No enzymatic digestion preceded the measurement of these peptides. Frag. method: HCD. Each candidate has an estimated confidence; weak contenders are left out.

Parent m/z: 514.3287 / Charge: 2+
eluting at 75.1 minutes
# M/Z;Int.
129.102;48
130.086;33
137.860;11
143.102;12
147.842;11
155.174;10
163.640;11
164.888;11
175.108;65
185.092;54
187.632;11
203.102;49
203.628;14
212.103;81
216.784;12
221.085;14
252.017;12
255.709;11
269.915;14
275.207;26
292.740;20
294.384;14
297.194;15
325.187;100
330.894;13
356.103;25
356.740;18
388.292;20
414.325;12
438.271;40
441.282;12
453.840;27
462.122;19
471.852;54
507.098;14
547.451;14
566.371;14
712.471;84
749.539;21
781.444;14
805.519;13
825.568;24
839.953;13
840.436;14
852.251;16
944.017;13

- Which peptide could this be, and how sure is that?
  TTLPNILKK 99%

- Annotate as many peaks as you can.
  int. LPN = 325.187, y6 = 712.471, a2 = 175.108, b2-H2O = 185.092, b2 = 203.102, y1-H2O = 129.102, int. LPNI = 438.271, y1-NH3 = 130.086, y2 = 275.207, y7 = 825.568, y3 = 388.292, y6 2+ = 356.740, b8 2+ = 441.282